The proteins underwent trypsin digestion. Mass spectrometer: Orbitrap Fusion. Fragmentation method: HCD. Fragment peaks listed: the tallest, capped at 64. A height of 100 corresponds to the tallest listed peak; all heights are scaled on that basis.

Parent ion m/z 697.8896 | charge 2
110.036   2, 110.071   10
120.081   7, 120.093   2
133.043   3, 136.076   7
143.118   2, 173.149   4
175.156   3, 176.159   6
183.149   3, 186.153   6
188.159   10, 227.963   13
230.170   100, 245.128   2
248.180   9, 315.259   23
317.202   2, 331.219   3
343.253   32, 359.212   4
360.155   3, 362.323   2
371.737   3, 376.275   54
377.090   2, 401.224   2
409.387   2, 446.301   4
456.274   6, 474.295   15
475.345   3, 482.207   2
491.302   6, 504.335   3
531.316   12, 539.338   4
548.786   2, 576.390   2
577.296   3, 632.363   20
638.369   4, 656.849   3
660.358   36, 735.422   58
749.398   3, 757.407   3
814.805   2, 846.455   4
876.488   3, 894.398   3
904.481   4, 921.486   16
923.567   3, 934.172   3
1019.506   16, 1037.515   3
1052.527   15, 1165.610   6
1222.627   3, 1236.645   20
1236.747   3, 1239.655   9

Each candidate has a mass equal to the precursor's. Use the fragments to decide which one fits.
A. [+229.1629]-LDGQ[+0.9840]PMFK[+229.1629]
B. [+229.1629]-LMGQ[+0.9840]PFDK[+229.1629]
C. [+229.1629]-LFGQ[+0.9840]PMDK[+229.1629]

Answer: B

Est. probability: 99%
Fragment matches: 120.081 -> immonium F, 230.170 -> tag ion, 245.128 -> int PF, 315.259 -> a1, 343.253 -> b1, 359.212 -> y4-H2O^2, 360.155 -> int PFD, 376.275 -> y1, 446.301 -> a2, 474.295 -> b2, 491.302 -> y2, 531.316 -> b3, 632.363 -> a4, 638.369 -> y3, 660.358 -> b4, 735.422 -> y4, 757.407 -> b5, 846.455 -> y5-H2O, 876.488 -> a6, 904.481 -> b6, 921.486 -> y6, 1019.506 -> b7, 1052.527 -> y7